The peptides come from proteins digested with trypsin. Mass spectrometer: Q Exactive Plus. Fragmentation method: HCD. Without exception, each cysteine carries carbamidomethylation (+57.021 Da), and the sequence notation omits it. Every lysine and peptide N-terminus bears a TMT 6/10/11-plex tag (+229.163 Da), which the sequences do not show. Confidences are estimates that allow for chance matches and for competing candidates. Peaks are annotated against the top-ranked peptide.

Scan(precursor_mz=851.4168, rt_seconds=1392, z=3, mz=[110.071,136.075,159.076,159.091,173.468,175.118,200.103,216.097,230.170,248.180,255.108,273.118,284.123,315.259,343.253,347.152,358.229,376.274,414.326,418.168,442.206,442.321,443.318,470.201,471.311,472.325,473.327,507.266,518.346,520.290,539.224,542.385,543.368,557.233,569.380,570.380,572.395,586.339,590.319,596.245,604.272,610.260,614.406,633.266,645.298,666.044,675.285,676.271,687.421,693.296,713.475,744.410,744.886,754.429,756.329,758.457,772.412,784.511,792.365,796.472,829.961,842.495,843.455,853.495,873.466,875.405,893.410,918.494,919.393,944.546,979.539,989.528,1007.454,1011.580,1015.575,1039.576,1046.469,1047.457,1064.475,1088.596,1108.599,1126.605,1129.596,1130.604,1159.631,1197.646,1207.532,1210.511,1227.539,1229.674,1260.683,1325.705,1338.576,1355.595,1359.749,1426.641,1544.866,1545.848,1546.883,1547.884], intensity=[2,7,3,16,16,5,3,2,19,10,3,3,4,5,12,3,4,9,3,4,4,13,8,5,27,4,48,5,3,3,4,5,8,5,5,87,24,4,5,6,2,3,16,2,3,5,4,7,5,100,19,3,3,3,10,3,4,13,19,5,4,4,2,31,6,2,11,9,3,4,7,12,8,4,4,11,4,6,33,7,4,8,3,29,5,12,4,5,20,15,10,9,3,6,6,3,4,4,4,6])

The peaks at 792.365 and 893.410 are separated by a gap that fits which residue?
The difference is 101.045, which corresponds to threonine (T), residue mass 101.048.

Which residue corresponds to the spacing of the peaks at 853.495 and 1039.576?
The distance between the peaks is 186.081, which fits the residue mass of tryptophan (W), 186.079.

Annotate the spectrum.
[(175.118, "y1"), (255.108, "y4 2+"), (596.245, "y5"), (693.296, "y6"), (347.152, "y6 2+"), (792.365, "y7"), (893.410, "y8"), (1007.454, "y9"), (1064.475, "y10"), (1227.539, "y11"), (1355.595, "y12"), (1426.641, "y13"), (358.229, "b2"), (471.311, "b3"), (570.380, "b4"), (796.472, "b6"), (853.495, "b7"), (1039.576, "b8"), (1126.605, "b9"), (1197.646, "b10"), (1325.705, "b11"), (675.285, "y6-H2O"), (676.271, "y6-NH3"), (875.405, "y8-H2O"), (1046.469, "y10-H2O"), (1047.457, "y10-NH3"), (1210.511, "y11-NH3"), (1338.576, "y12-NH3"), (1108.599, "b9-H2O"), (443.318, "a3"), (542.385, "a4"), (1011.580, "a8"), (159.076, "int(SA)"), (200.103, "int(AQ)"), (216.097, "int(NT)"), (273.118, "int(GNT)"), (284.123, "int(PEG)"), (470.201, "int(PEGW)"), (557.233, "int(PEGWS)"), (136.075, "imm. Y"), (159.091, "imm. W"), (230.170, "tag ion")]

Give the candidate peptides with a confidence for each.
AGIVPEGWSAQYGNTVPSSCSR (0.99)
Probably mixed in: LVTAVACADVPK, 2+, precursor 851.50. Ions: y1 376.274, b2 442.321, y2 473.327, b3 543.368, y3 572.395, b4 614.406, y4 687.421, b5 713.475, y5 758.457, b6 784.511, y6 918.494, b7 944.546, y7 989.528, b8 1015.575, y8 1088.596, b9 1130.604, y9 1159.631, b10 1229.674, y10 1260.683, y11 1359.749